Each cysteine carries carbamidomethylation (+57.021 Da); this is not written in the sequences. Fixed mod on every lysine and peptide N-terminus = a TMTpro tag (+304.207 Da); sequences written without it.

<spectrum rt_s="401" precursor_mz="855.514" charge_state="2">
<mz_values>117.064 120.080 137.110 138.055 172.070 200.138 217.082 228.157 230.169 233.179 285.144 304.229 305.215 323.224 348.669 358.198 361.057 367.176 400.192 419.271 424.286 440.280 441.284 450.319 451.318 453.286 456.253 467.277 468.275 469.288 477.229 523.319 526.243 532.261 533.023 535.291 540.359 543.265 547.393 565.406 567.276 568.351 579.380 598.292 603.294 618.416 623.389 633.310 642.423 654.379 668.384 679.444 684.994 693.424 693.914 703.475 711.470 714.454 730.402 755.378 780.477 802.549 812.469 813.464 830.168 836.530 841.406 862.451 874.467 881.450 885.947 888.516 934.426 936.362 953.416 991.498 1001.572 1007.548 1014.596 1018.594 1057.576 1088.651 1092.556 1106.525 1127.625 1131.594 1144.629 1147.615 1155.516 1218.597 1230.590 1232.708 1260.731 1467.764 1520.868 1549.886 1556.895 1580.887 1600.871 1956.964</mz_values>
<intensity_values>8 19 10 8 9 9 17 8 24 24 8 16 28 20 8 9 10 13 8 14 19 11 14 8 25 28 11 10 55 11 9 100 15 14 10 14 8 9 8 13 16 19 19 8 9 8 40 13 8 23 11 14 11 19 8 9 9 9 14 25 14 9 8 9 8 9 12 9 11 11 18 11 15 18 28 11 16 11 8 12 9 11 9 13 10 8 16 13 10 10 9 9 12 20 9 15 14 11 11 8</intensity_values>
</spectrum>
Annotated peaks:
120.080: F immonium
305.215: whole tag
424.286: a1
451.318: y1
523.319: b2
693.424: b4
1088.651: y7
Putative IDs:
1. FAVAPNQNLK	0.40

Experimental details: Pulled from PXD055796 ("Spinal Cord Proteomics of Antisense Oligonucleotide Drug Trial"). The sample was sourced from Homo sapiens. The sample: run type: fraction series; material: spinal cord tissue; extract: high-pH reversed-phase peptide fraction; fraction: 23. The peptides result from digestion with trypsin. Instrument: Orbitrap Astral, HCD.